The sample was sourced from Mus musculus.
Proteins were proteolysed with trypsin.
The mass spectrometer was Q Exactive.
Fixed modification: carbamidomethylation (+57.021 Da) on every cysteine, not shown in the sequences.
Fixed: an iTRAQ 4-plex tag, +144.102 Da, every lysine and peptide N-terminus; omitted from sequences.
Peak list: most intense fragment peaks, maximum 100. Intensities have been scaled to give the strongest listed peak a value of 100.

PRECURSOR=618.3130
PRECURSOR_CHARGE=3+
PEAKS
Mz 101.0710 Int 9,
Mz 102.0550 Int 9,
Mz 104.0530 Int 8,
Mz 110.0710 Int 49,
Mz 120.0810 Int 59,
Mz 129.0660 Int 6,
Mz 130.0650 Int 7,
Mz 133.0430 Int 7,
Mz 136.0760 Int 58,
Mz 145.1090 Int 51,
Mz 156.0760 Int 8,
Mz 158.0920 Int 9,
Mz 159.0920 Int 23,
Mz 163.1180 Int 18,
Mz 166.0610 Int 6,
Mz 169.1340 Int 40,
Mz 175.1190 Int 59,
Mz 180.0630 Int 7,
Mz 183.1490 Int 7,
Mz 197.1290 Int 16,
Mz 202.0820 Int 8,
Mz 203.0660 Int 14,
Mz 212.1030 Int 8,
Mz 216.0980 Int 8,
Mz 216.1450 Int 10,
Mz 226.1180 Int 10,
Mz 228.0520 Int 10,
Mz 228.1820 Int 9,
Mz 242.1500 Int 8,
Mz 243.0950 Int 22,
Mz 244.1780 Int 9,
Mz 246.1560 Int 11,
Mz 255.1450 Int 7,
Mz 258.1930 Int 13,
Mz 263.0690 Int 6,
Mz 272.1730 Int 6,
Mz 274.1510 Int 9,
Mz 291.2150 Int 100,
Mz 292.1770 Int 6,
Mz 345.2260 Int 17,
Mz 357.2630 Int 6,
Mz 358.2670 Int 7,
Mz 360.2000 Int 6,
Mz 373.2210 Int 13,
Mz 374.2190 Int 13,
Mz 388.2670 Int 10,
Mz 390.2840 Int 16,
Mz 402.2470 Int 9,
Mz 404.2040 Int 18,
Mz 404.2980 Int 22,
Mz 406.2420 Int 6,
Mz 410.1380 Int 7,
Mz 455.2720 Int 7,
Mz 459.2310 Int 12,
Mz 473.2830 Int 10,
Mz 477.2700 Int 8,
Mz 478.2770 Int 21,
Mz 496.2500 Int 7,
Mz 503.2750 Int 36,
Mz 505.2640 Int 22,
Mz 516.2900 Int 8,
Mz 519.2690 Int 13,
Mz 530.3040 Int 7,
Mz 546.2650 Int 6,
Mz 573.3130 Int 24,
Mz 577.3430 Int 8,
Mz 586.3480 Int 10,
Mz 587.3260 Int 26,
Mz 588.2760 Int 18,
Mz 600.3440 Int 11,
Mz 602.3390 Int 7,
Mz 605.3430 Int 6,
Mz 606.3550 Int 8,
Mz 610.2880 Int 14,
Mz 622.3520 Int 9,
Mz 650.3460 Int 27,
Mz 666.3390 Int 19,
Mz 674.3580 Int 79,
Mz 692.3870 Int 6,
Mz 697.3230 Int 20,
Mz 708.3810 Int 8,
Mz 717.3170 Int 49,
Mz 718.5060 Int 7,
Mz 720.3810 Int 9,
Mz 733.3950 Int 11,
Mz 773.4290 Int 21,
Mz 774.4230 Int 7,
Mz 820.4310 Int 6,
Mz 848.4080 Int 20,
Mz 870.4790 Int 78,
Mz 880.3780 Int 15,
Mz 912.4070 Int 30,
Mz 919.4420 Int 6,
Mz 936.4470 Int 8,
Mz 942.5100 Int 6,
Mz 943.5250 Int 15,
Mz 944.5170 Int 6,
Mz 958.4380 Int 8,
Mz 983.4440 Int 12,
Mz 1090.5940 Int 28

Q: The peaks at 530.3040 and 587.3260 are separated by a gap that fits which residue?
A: It works out to 57.0220, which fits glycine (G) (residue mass 57.0215).

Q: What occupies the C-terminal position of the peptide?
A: R = arginine.

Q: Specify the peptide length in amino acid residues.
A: Length: 18 residues.

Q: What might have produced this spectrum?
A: {"MGAVFM(ox)DAPVSGGVGAAR": 0.98}

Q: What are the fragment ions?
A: 175.1190: y1; 246.1560: y2; 374.2190: y4; 473.2830: y5; 530.3040: y6; 587.3260: y7; 674.3580: y8; 773.4290: y9; 870.4790: y10; 404.2040: b3; 503.2750: b4; 650.3460: b5; 912.4070: b7; 983.4440: b8; 158.0920: y1-17; 848.4080: b7-64; 919.4420: b8-64; 622.3520: a5; 202.0820: internal-SGG; 410.1380: internal-FM(ox)D; 104.0530: M immonium; 120.0810: F immonium; 145.1090: tag ion

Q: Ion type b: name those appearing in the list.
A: b3, b4, b5, b7 and b8.